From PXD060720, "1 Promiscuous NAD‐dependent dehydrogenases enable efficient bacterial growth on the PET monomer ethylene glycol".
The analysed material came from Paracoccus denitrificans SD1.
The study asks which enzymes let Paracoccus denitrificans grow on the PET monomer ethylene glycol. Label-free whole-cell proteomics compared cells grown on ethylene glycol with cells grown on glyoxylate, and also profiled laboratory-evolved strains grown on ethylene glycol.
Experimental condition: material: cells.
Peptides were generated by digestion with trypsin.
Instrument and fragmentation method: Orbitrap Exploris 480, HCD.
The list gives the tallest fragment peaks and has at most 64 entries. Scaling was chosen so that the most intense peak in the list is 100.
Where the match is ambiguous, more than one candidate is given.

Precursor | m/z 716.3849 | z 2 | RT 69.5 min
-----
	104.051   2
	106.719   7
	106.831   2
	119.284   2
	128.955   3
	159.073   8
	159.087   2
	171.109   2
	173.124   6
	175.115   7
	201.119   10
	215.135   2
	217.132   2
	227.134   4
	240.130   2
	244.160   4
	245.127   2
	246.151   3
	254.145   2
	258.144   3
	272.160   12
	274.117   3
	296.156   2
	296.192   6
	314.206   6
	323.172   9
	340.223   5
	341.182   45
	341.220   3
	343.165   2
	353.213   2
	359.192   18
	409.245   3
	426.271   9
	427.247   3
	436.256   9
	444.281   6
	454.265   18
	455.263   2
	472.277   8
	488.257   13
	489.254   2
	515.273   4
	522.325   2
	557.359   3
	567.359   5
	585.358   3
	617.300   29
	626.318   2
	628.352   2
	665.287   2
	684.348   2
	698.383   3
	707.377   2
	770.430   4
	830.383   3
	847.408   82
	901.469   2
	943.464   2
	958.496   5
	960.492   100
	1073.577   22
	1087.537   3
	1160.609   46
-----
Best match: TGISILMVEQNAR [99%]
Precursor error: +0.1 ppm | Matched intensity: 72% | Bond coverage: 6 of 12 | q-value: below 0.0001 | Protein match: Amino acid/amide ABC transporter ATP-binding protein 2, HAAT family (Pden_3930, A1B902) | Position in protein: 185-197 | Organism: Paracoccus denitrificans | Precursor neutral mass: 1430.755 Da
Identified fragments:
488.26,y(4)
617.30,y(5) +E
847.41,y(7) +MV
960.49,y(8) +L
1073.58,y(9) +I
1160.61,y(10) +S
272.16,b(3) +TGI
359.19,b(4) +S
472.28,b(5) +I
585.36,b(6) +L
830.38,y(7)-17
943.46,y(8)-17
341.18,b(4)-18
454.27,b(5)-18
444.28,a(5)
707.38,precursor-18(2+)
258.14,int GIS
314.21,int ISI
104.05,imm(M)